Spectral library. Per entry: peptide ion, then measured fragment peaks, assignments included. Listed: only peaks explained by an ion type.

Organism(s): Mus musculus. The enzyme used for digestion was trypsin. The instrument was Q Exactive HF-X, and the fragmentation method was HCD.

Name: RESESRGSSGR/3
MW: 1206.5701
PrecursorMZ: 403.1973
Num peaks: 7
353.683 999 y7(2+)
373.182 235 b3
397.525 288 precursor-17(3+)
463.225 254 y5
502.227 419 b4
526.239 146 y10(2+)
589.260 140 b5
Assignment confidence: 0.99

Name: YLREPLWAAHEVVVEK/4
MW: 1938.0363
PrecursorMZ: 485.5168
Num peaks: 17
136.076 999 imm Y
147.113 533 y1
159.092 755 imm W
249.160 235 a2
258.148 193 y2-18
330.178 239 b5(2+)
375.226 141 y3
420.234 230 y7(2+)
491.271 220 y9(2+)
534.305 130 a4
562.297 330 b4
584.315 190 y10(2+)
659.350 265 b5
702.402 193 y6
772.431 274 b6
839.463 115 y7
910.497 126 y8
Assignment confidence: 0.99